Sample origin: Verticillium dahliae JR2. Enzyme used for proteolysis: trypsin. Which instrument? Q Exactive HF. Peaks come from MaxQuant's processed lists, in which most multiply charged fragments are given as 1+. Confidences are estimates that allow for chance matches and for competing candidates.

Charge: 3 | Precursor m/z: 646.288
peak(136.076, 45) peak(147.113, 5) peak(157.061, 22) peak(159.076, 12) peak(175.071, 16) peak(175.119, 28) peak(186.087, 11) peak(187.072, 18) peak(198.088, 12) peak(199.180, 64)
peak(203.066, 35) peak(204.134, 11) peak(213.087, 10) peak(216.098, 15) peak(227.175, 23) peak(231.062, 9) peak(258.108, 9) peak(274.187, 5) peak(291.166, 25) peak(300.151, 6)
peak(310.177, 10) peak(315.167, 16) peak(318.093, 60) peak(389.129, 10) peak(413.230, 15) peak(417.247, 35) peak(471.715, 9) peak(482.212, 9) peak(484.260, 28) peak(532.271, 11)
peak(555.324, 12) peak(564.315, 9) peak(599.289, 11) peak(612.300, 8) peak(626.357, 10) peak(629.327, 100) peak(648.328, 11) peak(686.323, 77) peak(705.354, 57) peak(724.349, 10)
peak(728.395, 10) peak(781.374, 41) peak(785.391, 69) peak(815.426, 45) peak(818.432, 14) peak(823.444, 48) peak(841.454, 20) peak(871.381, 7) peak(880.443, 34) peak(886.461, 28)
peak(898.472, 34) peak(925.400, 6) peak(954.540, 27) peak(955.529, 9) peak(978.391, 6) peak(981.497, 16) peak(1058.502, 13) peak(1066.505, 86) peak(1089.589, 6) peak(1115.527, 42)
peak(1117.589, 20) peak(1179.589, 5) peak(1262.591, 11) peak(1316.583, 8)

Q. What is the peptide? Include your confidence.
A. SDDAATNFGC[Carbamidomethyl]IVSDAHTR
Probability correct: 0.99

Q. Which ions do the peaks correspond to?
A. [(686.323, "y6"), (785.391, "y7"), (318.093, "b3"), (1115.527, "y10"), (203.066, "b2"), (898.472, "y8"), (484.260, "y4"), (175.119, "y1"), (175.071, "a2"), (413.230, "y3"), (1058.502, "y9"), (1262.591, "y11"), (599.289, "y5"), (389.129, "b4"), (258.108, "internal DAA"), (300.151, "y5²⁺"), (925.400, "y17²⁺")]

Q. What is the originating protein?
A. Mannose-1-phosphate guanyltransferase (BJF96_g8063, A0A2J8DF84), residues 162 to 179.

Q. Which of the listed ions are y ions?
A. y1, y3, y4, y5, y6, y7, y8, y9, y10, y11 and y17.

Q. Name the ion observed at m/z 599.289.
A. Ion y5 is the peak at m/z 599.289: the last 5 residues (DAHTR), charge 1+.

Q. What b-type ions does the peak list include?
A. b2, b3 and b4.